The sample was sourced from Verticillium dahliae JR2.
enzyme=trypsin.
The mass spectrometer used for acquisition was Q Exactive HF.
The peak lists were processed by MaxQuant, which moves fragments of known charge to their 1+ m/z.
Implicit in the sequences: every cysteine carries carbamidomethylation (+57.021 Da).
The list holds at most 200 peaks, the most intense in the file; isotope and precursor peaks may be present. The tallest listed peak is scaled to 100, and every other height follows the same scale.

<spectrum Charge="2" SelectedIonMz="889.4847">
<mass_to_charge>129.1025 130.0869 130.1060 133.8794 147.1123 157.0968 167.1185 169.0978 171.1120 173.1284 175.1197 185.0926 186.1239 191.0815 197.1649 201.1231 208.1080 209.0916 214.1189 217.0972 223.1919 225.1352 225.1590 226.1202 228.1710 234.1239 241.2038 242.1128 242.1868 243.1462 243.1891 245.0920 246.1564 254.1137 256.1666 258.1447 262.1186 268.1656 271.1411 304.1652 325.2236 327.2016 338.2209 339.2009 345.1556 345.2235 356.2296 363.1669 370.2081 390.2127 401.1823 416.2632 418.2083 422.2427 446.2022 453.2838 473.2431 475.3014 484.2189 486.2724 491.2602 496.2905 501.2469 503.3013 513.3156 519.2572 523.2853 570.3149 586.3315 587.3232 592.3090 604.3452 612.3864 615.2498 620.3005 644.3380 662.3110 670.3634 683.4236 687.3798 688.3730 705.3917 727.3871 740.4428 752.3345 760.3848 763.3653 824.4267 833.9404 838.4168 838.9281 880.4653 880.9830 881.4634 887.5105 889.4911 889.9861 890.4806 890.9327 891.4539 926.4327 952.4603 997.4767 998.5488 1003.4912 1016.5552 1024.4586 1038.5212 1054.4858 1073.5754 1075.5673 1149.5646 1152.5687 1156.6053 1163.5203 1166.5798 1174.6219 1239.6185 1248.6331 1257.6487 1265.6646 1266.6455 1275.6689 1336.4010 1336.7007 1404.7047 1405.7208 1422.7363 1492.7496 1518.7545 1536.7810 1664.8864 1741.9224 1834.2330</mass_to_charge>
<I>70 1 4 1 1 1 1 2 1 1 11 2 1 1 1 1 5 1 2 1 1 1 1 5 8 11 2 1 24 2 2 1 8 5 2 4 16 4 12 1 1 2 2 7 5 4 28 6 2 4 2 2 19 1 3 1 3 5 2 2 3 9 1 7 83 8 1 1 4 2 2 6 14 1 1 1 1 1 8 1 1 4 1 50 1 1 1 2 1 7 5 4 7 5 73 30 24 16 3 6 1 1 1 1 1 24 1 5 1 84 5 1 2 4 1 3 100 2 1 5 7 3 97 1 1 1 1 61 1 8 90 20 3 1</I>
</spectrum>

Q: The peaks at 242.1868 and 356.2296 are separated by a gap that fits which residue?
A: Observed difference: 114.0428. Matching residue: asparagine (N). Residue mass: 114.0429.

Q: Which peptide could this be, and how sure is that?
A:
#1 IKNFTTGEFGAVPAVAR, probability 0.99

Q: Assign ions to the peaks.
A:
m/z 169.0978: int. PA
m/z 171.1120: int. AV
m/z 175.1197: y(1)
m/z 225.1590: b(2)-NH3
m/z 234.1239: int. NF-CO
m/z 242.1868: b(2)
m/z 243.1462: int. KN
m/z 243.1891: b(2) isotope
m/z 246.1564: y(2)
m/z 262.1186: int. NF
m/z 268.1656: int. AVP
m/z 338.2209: b(3)-H2O
m/z 339.2009: b(3)-NH3
m/z 345.1556: int. NFT-H2O
m/z 345.2235: y(3)
m/z 356.2296: b(3)
m/z 363.1669: int. NFT
m/z 390.2127: int. KNF
m/z 416.2632: y(4)
m/z 475.3014: a(4)
m/z 486.2724: b(4)-NH3
m/z 491.2602: int. KNFT
m/z 496.2905: y(5)-NH3
m/z 503.3013: b(4)
m/z 513.3156: y(5)
m/z 586.3315: b(5)-H2O
m/z 587.3232: b(5)-NH3
m/z 604.3452: b(5)
m/z 612.3864: y(6)
m/z 683.4236: y(7)
m/z 687.3798: b(6)-H2O
m/z 688.3730: b(6)-NH3
m/z 705.3917: b(6)
m/z 740.4428: y(8)
m/z 760.3848: y(15)-NH3 2+
m/z 824.4267: y(16)-NH3 2+
m/z 880.9830: precursor-NH3 2+
m/z 887.5105: y(9)
m/z 891.4539: b(8)
m/z 998.5488: y(10)-H2O
m/z 1016.5552: y(10)
m/z 1038.5212: b(9)
m/z 1073.5754: y(11)
m/z 1149.5646: b(11)-NH3
m/z 1156.6053: y(12)-H2O
m/z 1166.5798: b(11)
m/z 1174.6219: y(12)
m/z 1248.6331: b(12)-NH3
m/z 1257.6487: y(13)-H2O
m/z 1265.6646: b(12)
m/z 1275.6689: y(13)
m/z 1422.7363: y(14)
m/z 1518.7545: y(15)-H2O
m/z 1536.7810: y(15)
m/z 1664.8864: y(16)

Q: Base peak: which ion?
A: The signal at m/z 1174.6219 is annotated y(12): the last 12 residues (TGEFGAVPAVAR), charge 1+.

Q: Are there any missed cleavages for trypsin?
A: Cleavage did not occur after K2; the total is 1.

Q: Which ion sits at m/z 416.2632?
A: m/z 416.2632, ion y(4), the last 4 residues (AVAR), charge 1+.